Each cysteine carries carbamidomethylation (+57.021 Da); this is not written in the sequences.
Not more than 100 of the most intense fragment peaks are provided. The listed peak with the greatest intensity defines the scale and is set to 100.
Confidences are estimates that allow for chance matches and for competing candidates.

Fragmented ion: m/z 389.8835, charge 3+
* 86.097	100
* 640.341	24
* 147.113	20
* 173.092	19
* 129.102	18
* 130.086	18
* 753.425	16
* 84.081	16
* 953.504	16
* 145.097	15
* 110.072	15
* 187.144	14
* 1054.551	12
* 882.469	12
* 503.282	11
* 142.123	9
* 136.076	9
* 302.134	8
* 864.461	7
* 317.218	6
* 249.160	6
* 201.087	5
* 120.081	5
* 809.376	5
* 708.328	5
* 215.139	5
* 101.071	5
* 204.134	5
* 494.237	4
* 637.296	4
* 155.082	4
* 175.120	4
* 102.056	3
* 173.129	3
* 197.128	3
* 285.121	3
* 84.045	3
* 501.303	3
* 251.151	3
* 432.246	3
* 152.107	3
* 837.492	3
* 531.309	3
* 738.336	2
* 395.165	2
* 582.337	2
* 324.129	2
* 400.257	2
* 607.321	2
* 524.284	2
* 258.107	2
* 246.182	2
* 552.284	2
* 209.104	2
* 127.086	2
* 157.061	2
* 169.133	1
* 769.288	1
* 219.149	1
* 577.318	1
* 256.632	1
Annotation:
86.097	immonium L/I
640.341	y6
147.113	y1
173.092	TA internal
129.102	y1-H2O
130.086	y1-NH3
753.425	y7
84.081	immonium K-NH3
953.504	y9
145.097	TA-CO internal
110.072	immonium H
187.144	a2
1054.551	y10
882.469	y8
503.282	y5
302.134	TAE internal
864.461	y8-H2O
317.218	y3
201.087	AE internal
215.139	b2
155.082	TA-H2O internal
102.056	immonium E
197.128	b2-H2O
84.045	immonium E-H2O
251.151	LH internal
432.246	y4
395.165	HADA internal
324.129	HAD internal
258.107	ADA internal
246.182	y2
209.104	HA internal
Top candidate: ITAELHADAVK - 99%
Calculated mass: 1166.6295 Da; Precursor error: -0.7 ppm; Cleavages seen: 10 of 10; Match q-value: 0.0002; Protein match: Exportin-2 (NEMVEDRAFT_v1g185581, A7S4K7); Stretches of unproven order: none

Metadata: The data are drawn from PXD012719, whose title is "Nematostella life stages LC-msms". Organism of origin: Nematostella vectensis. Peptides were generated by digestion with trypsin. Data were collected on Q Exactive. Peaks come from MaxQuant's processed lists, in which most multiply charged fragments are given as 1+.